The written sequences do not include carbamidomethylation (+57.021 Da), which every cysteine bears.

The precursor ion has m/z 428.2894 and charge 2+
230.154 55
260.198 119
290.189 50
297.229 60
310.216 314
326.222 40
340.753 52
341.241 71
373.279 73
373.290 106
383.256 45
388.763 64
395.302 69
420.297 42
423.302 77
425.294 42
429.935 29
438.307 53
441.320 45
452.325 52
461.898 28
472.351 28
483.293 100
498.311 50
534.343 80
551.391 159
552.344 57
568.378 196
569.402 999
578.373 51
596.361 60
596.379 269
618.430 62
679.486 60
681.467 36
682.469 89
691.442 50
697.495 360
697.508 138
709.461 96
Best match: GTKPVLLK
Probability: 99%
Modifications: none | Elemental formula: C40H74N10O10 | Calculated mass: 854.5589 Da | Matched intensity: 55% | Backbone bonds with an ion: 6 of 7 | Source protein: Acetyl-coenzyme A synthetase (CHLRE_07g353450v5, A8JFR9) | Protein positions: 203-210 | Taxon: Chlamydomonas reinhardtii | Residues the ladder does not order: G1-T2
Marked peaks: 260.198 y2, 373.279 y3, 438.307 KPVL internal, 472.351 y4, 483.293 b5, 568.378 a6, 569.402 y5, 578.373 b6-H2O, 596.379 b6, 681.467 a7, 691.442 b7-H2O, 697.495 y6, 709.461 b7

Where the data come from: The sample was taken from Chlamydomonas reinhardtii. Conditions of this sample: material: purified mitochondria; extract: immunoprecipitation eluate. Proteolysis: trypsin. The mass spectrometer used for acquisition was Q Exactive.